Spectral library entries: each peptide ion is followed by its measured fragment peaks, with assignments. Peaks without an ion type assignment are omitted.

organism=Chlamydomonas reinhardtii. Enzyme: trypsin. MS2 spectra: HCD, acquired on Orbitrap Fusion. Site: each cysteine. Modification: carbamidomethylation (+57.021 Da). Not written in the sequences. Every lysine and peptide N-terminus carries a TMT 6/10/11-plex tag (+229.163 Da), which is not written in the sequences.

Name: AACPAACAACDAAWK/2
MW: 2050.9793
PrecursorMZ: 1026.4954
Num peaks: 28
230.171 100 whole tag
273.213 17 a1
301.206 34 b1
372.243 57 b2
376.277 45 y1
504.276 45 a3
532.276 95 b3
562.359 53 y2
633.389 35 y3
700.363 32 b5
704.429 77 y4
771.400 42 b6
819.452 23 y5
931.430 24 b7
979.481 34 y6
1002.466 28 b8
1017.493 24 p-18^2+
1017.982 22 p-17^2+
1050.522 30 y7
1073.512 16 b9
1121.562 33 y8
1281.574 41 y9
1348.572 48 b11
1352.625 34 y10
1419.584 22 b12
1423.654 17 y11
1490.624 29 b13
1520.718 67 y12
Reliability: 0.99